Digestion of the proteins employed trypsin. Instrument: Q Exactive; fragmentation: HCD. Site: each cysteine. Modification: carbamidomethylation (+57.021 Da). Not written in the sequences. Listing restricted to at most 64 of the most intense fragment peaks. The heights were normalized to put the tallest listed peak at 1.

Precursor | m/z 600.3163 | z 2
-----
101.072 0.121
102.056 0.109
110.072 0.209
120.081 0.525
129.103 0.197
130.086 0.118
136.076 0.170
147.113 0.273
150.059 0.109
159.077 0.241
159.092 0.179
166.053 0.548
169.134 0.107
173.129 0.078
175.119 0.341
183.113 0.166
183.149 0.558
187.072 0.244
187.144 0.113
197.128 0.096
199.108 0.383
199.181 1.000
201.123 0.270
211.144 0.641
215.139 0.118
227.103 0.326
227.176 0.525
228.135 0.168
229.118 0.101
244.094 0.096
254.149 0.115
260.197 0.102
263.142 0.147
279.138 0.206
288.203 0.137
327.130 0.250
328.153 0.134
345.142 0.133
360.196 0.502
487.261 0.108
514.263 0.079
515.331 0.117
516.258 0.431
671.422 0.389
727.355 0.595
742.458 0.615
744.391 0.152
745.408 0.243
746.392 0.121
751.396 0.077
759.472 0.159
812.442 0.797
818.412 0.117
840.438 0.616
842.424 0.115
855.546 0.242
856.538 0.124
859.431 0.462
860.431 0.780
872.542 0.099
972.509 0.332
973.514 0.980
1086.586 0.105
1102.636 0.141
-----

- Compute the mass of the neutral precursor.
  1198.618 Da, which is the difference m/z − 1.00728 multiplied by 2.

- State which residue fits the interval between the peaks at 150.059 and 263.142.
  The match is leucine or isoleucine (L/I): gap 113.083, residue mass 113.084.

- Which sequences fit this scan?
  FRPDPNIPLM
Probability correct: 0.99

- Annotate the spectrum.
  a7 812.442 | b7 840.438 | b6 727.355 | imm(F) 120.081 | y3 360.196 | b4 516.258 | y2 263.142 | y1 150.059

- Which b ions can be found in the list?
  b4, b6 and b7.